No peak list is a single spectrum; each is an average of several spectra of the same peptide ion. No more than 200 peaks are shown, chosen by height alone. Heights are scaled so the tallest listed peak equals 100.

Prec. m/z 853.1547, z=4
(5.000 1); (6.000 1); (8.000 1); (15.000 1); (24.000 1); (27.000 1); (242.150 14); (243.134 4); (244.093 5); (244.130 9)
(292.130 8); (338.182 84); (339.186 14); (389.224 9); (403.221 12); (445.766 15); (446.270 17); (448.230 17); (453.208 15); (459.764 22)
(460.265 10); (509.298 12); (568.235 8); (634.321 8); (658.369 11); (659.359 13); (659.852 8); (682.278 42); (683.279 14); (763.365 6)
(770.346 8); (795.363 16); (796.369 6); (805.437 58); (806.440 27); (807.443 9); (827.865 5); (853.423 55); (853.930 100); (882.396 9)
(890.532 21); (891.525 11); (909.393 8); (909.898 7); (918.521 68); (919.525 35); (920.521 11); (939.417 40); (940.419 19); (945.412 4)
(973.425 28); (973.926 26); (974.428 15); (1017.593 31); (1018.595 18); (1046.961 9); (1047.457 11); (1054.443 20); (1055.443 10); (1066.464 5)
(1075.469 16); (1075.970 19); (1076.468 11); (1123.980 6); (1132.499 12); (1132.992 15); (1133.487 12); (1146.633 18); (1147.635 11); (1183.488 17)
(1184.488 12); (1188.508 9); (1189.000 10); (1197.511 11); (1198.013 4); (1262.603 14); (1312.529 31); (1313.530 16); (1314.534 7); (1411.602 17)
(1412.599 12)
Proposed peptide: YQRPLFIVENGFGAYDKVEEDGSINDDYR
Match confidence: 99%
Monoisotopic mass: 3408.5899 Da | Organism: Escherichia coli
Identified fragments: internal EN (244.093); internal DK (244.130); b2 (292.130); y2 (338.182); y2 iso1 (339.186); b6^2+ (403.221); b3 (448.230); y3 (453.208); b7^2+ (459.764); b7^2+ iso1 (460.265); b8^2+ (509.298); y4 (568.235); b5 (658.369); y5 (682.278); y5 iso1 (683.279); y13^2+ (770.346); y6 (795.363); y6 iso1 (796.369); b6 (805.437); b6 iso1 (806.440); b6 iso2 (807.443); y14^2+ (827.865); y7 (882.396); a7 (890.532); a7 iso1 (891.525); y15^2+ (909.393); y15^2+ iso1 (909.898); b7 (918.521); b7 iso1 (919.525); b7 iso2 (920.521); y8 (939.417); y8 iso1 (940.419); y17^2+ (973.425); y17^2+ iso1 (973.926); y17^2+ iso2 (974.428); b8 (1017.593); b8 iso1 (1018.595); y18^2+ (1046.961); y18^2+ iso1 (1047.457); y9 (1054.443); y9 iso1 (1055.443); y19-H2O^2+ (1066.464); y19^2+ (1075.469); y19^2+ iso1 (1075.970); y19^2+ iso2 (1076.468); y20-NH3^2+ (1123.980); y20^2+ (1132.499); y20^2+ iso1 (1132.992); y20^2+ iso2 (1133.487); b9 (1146.633); b9 iso1 (1147.635); y10 (1183.488); y10 iso1 (1184.488); y21-NH3^2+ (1188.508); y21-NH3^2+ iso1 (1189.000); y11 (1312.529); y11 iso1 (1313.530); y11 iso2 (1314.534); y12 (1411.602); y12 iso1 (1412.599)

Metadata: Species: Escherichia coli. Precursor fragmentation: HCD.